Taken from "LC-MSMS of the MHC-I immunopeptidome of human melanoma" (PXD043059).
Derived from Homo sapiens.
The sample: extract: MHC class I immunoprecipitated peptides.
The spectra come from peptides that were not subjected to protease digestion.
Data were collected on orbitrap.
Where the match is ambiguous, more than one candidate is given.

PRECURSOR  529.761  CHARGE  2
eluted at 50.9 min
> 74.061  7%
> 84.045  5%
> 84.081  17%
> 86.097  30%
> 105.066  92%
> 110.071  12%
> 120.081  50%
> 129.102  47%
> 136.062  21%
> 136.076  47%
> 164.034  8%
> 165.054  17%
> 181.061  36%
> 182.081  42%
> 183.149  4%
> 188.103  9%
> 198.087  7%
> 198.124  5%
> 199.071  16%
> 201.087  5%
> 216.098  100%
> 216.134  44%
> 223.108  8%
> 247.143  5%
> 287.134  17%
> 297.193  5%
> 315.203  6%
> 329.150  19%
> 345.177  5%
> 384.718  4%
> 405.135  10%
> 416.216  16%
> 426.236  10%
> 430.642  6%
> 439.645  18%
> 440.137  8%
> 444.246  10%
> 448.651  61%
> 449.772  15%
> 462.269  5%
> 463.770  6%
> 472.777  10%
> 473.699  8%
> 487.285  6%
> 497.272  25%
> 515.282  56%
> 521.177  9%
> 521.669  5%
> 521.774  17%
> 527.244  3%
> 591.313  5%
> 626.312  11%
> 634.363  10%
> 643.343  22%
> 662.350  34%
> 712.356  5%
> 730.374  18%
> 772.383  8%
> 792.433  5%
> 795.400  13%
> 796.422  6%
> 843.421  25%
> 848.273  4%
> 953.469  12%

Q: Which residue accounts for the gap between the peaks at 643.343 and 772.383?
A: Measured gap 129.040 versus residue mass 129.043: a match to glutamate (E).

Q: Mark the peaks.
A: 182.08 y1 +Y; 329.15 y2 +F; 643.34 y5 +SKV; 772.38 y6 +E; 843.42 y7 +A; 216.10 b2 +SQ; 287.13 b3 +A; 730.37 b7; 626.31 y5-NH3; 953.47 y8-H2O; 198.09 b2-H2O; 199.07 b2-NH3; 712.36 b7-H2O; 188.10 a2; 297.19 internal SKV-H2O; 315.20 internal SKV; 345.18 internal ESK; 416.22 internal AESK; 444.25 internal ESKV; 462.27 internal SKVF; 84.05 imm(E-H2O); 84.08 imm(K-NH3); 120.08 imm(F); 136.08 imm(Y)

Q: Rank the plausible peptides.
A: SQAESKVFY 99%

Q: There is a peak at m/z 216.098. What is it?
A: The peak at m/z 216.098 is assigned to b2, which represents the first 2 residues (SQ), charge 1+.